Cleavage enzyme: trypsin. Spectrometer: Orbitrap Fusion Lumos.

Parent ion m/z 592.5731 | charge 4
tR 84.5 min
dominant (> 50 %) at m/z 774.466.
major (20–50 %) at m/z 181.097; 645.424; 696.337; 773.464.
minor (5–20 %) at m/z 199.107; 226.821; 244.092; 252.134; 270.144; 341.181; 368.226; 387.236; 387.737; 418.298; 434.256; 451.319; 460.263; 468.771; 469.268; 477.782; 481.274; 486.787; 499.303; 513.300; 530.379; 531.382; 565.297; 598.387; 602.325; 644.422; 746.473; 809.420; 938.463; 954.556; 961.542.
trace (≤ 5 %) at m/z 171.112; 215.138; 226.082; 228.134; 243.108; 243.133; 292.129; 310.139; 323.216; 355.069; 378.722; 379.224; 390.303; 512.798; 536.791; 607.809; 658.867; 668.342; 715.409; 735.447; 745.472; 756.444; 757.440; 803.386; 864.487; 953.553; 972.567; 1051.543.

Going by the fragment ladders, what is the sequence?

Charge 4+ and m/z 592.5731 put the neutral mass of the precursor at 2366.263 Da.

The y series goes from the C-terminus, and its starting value is water plus a proton (19.018):
y1 451.319: +432.301 = K(+304.21)
y2 598.387: +147.068 = F
y3 735.447: +137.060 = H
y4 864.487: +129.040 = E
y5 961.542: +97.055 = P
Last y ion to whole peptide (MH+): 1405.73 = a stretch that the mass alone does not identify

b fragments, read from the N-terminus, starting with one proton (1.007):
b1 434.256: +433.249 = E with the terminal +304.21
b2 565.297: +131.041 = M
b3 696.337: +131.040 = M
b4 809.420: +113.083 = L/I
b5 938.463: +129.043 = E
b6 1051.543: +113.080 = L/I

The complement of y 961.542 lies 355.19 from b 1051.543: a stretch that the mass alone does not identify

So far the sequence reads [TMTpro]-EMMLEL{355.19}PEHFK[TMTpro], with masses in place of the unread parts. I and L are not distinguished.

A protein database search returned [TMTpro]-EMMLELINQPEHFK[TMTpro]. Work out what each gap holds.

The gap of 355.19 is INQ, calculated 355.186.
The peptide's calculated mass is 2366.262 Da.

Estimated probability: 0.99
Fragment matches: 451.32 [y1+]; 598.39 [y2+]; 735.45 [y3+]; 368.23 [y3++]; 864.49 [y4+]; 961.54 [y5+]; 481.27 [y5++]; 602.33 [y7++]; 658.87 [y8++]; 715.41 [y9++]; 434.26 [b1+]; 565.30 [b2+]; 696.34 [b3+]; 809.42 [b4+]; 938.46 [b5+]; 1051.54 [b6+]; 536.79 [y6-NH3++]; 668.34 [a3+]